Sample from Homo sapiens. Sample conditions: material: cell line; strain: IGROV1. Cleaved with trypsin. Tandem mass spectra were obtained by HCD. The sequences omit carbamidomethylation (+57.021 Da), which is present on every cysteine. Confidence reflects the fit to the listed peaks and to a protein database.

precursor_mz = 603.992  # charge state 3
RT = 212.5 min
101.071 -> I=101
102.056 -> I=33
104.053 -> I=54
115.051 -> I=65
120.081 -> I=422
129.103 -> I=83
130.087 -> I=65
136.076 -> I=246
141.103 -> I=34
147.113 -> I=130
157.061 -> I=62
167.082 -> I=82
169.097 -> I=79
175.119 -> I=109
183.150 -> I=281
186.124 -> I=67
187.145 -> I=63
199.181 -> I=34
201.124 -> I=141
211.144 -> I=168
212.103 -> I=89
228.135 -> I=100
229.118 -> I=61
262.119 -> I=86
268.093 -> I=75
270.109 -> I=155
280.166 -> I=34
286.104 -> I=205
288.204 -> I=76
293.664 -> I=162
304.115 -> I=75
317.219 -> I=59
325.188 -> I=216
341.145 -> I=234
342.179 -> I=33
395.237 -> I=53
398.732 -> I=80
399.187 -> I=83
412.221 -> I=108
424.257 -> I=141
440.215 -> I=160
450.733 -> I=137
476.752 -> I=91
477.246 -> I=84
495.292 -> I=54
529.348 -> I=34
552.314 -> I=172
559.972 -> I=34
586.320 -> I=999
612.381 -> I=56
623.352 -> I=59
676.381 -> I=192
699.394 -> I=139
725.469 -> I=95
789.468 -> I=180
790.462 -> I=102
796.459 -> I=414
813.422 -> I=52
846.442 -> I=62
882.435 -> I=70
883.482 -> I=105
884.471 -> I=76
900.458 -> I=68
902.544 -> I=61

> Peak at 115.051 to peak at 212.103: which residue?
Between the peaks lies a gap of 97.052, matching proline (P), for which the residue mass is 97.053.

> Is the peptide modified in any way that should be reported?
Yes. Modification list: carbamylation on the N-terminus.

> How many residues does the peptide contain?
17 residues.

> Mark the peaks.
147.113  y1 +K
317.219  y3 +AV
586.320  y6 +PGD
293.664  y6++
796.459  y8 +PL
398.732  y8++
115.051  b1 +(carb)-A
212.103  b2 +P
325.188  b3 +L
813.422  b7
129.103  y1-H2O
130.087  y1-NH3
270.109  int. PGD
341.145  int. PGDA
342.179  int. NVQ
412.221  int. NSPL
424.257  int. PLNV
440.215  int. PGDAV
552.314  int. PLNVQ
101.071  immonium Q
120.081  immonium F

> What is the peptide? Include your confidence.
(carb)-APLNVQFNSPLPGDAVK
ID confidence: near certain, 98%

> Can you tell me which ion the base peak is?
The signal at m/z 586.320 is annotated y6: the last 6 residues (PGDAVK), charge 1+.